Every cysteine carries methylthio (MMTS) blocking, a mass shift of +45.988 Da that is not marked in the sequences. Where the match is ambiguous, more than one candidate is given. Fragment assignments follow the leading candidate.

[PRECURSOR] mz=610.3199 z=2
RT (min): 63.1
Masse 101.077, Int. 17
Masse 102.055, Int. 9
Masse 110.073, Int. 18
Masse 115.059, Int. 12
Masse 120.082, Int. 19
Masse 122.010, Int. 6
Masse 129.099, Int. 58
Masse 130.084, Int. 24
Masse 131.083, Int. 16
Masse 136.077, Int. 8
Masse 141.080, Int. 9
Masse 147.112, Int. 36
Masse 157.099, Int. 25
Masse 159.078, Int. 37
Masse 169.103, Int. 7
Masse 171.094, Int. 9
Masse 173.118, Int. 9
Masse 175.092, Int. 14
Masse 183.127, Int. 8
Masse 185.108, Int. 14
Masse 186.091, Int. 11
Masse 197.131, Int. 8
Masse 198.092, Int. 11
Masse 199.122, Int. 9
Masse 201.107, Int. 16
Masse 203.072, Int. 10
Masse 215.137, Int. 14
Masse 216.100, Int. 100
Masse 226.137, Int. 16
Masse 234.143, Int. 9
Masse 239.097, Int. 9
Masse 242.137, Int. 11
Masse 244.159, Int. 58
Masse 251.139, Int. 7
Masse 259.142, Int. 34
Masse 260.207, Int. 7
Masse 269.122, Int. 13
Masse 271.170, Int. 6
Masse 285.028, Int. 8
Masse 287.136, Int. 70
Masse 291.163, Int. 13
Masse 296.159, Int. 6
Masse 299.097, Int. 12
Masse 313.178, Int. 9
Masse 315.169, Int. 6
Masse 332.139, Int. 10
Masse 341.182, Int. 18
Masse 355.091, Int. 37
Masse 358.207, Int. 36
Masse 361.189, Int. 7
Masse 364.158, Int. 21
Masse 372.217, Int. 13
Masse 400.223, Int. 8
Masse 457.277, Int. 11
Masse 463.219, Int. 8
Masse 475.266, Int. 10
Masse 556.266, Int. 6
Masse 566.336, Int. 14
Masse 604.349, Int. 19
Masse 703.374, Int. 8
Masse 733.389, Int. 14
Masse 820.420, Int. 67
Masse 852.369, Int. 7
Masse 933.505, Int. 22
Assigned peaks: 147.112 (y_1); 358.207 (y_3); 457.277 (y_4); 604.349 (y_5); 733.389 (y_6); 820.420 (y_7); 933.505 (y_8); 159.078 (b_2); 216.100 (b_3); 287.136 (b_4); 400.223 (b_5); 130.084 (y_1-NH3); 341.182 (y_3-NH3); 269.122 (b_4-H2O); 131.083 (a_2); 259.142 (a_4); 361.189 (internal-FVN); 463.219 (internal-SEFV); 102.055 (immonium E); 120.082 (immonium F)
Leading candidate: TGGAISEFVNPK [almost certain]
Modifications: none
Mass error: +0.7 ppm
Backbone bonds with an ion: 9 of 11
Order not fixed by the main ion series: T1-G2, N10-P11

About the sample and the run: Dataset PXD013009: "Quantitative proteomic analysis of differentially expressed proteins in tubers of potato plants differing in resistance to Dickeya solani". The sample analysed here came from Solanum tuberosum. The study compares tuber proteomes of potato cultivars and diploid Solanum hybrid clones that are highly resistant or susceptible to the soft-rot bacterium Dickeya solani. Tubers were wounded and inoculated with bacteria, mock-inoculated with water, or left intact, and sampled 8 hours later for label-free proteomics. Sample details: material: tuber tissue. Digestion was done with trypsin. The measurements were made on Q Exactive.